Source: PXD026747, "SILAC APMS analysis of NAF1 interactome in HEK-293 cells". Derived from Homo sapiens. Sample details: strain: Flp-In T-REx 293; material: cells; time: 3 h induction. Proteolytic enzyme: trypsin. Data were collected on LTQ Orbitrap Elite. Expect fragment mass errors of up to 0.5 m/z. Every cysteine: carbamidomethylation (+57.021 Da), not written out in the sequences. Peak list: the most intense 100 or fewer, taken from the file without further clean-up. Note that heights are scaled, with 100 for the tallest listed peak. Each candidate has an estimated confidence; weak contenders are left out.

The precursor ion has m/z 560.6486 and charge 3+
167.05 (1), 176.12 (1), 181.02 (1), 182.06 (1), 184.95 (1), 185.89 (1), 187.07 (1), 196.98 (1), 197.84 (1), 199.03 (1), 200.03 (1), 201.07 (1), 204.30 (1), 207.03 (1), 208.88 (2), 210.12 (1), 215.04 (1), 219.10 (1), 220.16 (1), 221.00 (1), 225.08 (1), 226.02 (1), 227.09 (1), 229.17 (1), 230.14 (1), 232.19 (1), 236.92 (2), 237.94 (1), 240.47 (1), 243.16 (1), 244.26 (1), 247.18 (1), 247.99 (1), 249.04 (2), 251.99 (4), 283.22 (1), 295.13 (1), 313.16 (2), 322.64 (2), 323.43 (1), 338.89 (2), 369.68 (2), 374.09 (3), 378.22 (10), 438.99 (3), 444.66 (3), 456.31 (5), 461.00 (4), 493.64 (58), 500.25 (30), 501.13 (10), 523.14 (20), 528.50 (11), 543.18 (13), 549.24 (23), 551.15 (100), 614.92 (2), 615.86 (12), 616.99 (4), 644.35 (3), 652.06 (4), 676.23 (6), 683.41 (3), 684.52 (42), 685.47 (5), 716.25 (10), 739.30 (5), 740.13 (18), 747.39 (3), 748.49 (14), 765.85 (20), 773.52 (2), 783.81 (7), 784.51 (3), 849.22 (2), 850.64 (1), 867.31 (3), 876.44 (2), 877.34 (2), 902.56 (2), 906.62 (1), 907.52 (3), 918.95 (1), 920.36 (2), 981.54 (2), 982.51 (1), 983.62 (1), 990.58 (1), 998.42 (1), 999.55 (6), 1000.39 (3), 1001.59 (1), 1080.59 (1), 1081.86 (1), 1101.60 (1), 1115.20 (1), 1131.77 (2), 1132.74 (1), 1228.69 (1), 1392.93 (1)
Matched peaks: 378.22 [y3 +QVK(+4.03)]; 644.35 [y5 +HE]; 322.64 [y5^2]; 773.52 [y6 +E]; 999.55 [y8 +PE]; 500.25 [y8^2]; 1131.77 [y9 +K(+4.03)]; 615.86 [y10^2 +V]; 684.52 [y11^2 +H]; 748.49 [y12^2 +Q]; 783.81 [y13^2 +A]; 523.14 [y13^3]; 313.16 [b3 +LAQ]; 549.24 [b5 +HV]; 907.52 [b8 +K(+4.03)PE]; 652.06 [b11^2 +EHE]; 716.25 [b12^2 +Q]; 765.85 [b13^2 +V]; 739.30 [y12-H2O^2]; 493.64 [y12-H2O^3 or y12-NH3^3]; 1000.39 [y8+i]; 1132.74 [y9+i]
Top hit: LAQHVK(+4.03)PEEHEQVK(+4.03)
Chance of being right: 0.99
Mods: a SILAC label on K6 and a SILAC label on K14
Elemental formula: C73H110[2H]8N22O23
Calculated monoisotopic mass: 1678.9242 Da
Precursor error: -0.2 ppm
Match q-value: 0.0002
Order taken from the database: P7-E8, H10-E11